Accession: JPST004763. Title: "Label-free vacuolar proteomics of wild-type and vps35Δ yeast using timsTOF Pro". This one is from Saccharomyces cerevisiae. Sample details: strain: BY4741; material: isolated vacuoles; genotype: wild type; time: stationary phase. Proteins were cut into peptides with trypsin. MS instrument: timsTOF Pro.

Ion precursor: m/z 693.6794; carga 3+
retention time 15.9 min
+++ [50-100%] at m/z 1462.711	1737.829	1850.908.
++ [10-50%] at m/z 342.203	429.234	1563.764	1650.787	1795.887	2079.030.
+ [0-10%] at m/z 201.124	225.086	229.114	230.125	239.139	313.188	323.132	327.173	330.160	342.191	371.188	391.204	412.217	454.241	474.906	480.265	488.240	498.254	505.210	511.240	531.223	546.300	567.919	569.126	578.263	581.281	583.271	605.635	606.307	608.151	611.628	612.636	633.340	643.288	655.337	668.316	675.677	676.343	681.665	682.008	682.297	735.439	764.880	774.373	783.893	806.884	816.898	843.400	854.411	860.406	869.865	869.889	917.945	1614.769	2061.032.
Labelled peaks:
y16: 1737.829
y17: 1850.908
y13: 1462.711
y15: 1650.787
y14: 1563.764
precursor: 2079.030
b3: 342.203
b4: 429.234
a2: 201.124
b5-H2O: 498.254
y10^2: 578.263
b2: 229.114
y16-H2O^2: 860.406
y15-H2O^2: 816.898
y18^3: 655.337
int. PSEVTE: 643.288
Peptide call: DILSSTPPLHPSEVTEDNK (high, 90%)
Precursor error: -0.2 ppm; Matched intensity: 72%; Bonds covered: 7 of 18; Protein's organism: Saccharomyces cerevisiae; Order not shown by the fragments: P7-L9, H10-K19